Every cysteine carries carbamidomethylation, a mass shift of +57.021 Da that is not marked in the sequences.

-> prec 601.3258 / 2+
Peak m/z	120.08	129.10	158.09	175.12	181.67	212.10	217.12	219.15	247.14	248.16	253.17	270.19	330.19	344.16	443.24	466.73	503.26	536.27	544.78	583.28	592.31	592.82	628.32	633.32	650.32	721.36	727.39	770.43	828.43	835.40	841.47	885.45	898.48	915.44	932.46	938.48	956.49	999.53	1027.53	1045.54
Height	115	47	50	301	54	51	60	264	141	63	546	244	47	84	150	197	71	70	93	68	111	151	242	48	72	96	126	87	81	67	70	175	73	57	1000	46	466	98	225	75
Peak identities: 932.46 [y9], 253.17 [b2-NH3], 175.12 [y1], 270.19 [b2], 1027.53 [b10], 466.73 [y9++], 592.82 [p-NH3++], 120.08 [F immonium], 999.53 [a10], 721.36 [y7], 544.78 [y10++], 770.43 [b7], 344.16 [y3-NH3], 898.48 [b9], 650.32 [y6], 503.26 [y5], 536.27 [y10-NH3++], 841.47 [b8], 835.40 [y8], 212.10 [internal PN], 158.09 [y1-NH3]
Sequence: LRPNAFAAGER (99%)
Modifications: none
Calculated monoisotopic mass: 1200.6364 Da
Precursor mass error: +0.6 ppm
Share of listed intensity explained: 62%
Cleavages seen: 10 of 10
Source protein: HTH-type transcriptional regulator MmpR5 (mmpR5, I6Y8F7)
Location: 95-105
Protein's organism: Mycobacterium tuberculosis
Neutral mass: 1200.637 Da
Probable co-eluting peptide: FVAGTVGQPGNR/2 at m/z 601.82, with 247.14 [b2], 443.24 [y4], 628.32 [y6], 727.39 [y7], 828.43 [y8], 885.45 [y9], 956.49 [y10]

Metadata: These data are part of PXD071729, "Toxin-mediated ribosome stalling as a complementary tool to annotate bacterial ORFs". Taxon: Mycobacterium tuberculosis H37Rv. The peptides result from digestion with trypsin. Mass spectrometer: Orbitrap Eclipse.